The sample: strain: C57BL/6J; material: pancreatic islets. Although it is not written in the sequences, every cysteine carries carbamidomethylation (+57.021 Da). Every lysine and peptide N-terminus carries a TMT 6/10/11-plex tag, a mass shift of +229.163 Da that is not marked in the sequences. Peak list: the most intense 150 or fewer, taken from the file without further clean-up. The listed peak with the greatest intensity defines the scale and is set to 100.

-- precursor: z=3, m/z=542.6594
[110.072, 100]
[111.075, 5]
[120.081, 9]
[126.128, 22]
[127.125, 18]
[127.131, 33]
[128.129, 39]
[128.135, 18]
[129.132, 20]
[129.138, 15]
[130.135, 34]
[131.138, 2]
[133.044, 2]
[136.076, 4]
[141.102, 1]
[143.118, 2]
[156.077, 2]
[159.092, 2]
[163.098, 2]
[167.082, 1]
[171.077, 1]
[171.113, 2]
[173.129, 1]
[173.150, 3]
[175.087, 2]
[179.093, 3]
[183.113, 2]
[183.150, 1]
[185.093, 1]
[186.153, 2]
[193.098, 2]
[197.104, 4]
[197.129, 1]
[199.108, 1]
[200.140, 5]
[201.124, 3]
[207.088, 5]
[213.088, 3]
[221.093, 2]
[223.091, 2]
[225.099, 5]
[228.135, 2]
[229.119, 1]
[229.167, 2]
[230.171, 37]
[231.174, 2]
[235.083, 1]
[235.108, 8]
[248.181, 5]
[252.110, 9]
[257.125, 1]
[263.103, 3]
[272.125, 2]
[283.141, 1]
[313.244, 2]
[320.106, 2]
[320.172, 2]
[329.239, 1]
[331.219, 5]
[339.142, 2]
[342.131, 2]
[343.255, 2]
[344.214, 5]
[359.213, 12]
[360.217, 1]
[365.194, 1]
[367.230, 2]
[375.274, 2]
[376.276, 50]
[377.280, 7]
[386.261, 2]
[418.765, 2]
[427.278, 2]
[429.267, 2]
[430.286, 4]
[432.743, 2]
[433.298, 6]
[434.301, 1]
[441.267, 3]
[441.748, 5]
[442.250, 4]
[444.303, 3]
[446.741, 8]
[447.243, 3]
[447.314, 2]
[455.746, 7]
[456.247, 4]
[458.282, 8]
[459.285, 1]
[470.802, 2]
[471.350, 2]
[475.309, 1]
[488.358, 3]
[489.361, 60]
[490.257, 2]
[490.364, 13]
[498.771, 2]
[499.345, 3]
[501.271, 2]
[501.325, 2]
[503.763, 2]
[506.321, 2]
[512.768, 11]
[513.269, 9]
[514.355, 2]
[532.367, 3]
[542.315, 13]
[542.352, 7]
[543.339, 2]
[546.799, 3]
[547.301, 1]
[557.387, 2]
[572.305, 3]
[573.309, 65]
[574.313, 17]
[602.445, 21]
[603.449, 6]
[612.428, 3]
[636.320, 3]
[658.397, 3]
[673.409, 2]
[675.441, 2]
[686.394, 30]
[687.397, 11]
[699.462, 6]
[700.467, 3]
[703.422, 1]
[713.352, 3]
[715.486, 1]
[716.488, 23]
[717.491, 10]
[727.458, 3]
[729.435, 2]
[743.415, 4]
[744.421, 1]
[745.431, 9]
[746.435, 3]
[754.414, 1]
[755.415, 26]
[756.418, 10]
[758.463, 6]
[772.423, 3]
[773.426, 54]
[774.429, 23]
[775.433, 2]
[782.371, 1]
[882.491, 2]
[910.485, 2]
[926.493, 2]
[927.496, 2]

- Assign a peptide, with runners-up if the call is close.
  1) EVN[+0.9840]LSHNILK: 99%

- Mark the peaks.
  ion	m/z
imm(H)	110.072
imm(H) 13C	111.075
reporter	126.128
reporter	127.125
reporter	127.131
reporter	128.129
reporter	128.135
reporter	129.132
reporter	129.138
reporter	130.135
reporter	131.138
int LS-CO	173.129
int LS-H2O	183.113
int SH-CO	197.104
int NI-CO	200.140
int LS	201.124
int SH-H2O	207.088
int SH	225.099
int NI	228.135
int N[+0.9840]L	229.119
tag ion	230.171
tag ion 13C	231.174
int HN	252.110
a1	331.219
int SHN	339.142
b1	359.213
b1 13C	360.217
int HNI	365.194
y1	376.276
y1 13C	377.280
y5-NH3²⁺	418.765
y5²⁺	427.278
a2	430.286
b6-H2O²⁺	446.741
b6-H2O²⁺ 13C	447.243
b6²⁺	455.746
b6²⁺ 13C	456.247
b2	458.282
b2 13C	459.285
y2-H2O	471.350
y2	489.361
y2 13C	490.364
b7-H2O²⁺	503.763
b7²⁺	512.768
b7²⁺ 13C	513.269
b3	573.309
b3 13C	574.313
y3	602.445
y3 13C	603.449
a4	658.397
b4	686.394
b4 13C	687.397
y4-NH3	699.462
y4-NH3 13C	700.467
y4	716.488
y4 13C	717.491
a5	745.431
a5 13C	746.435
b5-H2O	755.415
b5-H2O 13C	756.418
b5	773.426
b5 13C	774.429
b5 13C2	775.433
a6	882.491
b6	910.485

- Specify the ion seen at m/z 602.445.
  The ion at m/z 602.445 is y3, corresponding to the last 3 residues (ILK), charge 1+.

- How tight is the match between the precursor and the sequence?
  That is an error of +0.6 ppm, since the calculated m/z is 542.6591.

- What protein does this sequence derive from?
  Toll-like receptor 9 (Tlr9, Q9EQU3), residues 730 to 739.

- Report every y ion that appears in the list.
  y1, y2, y3, y4 and y5.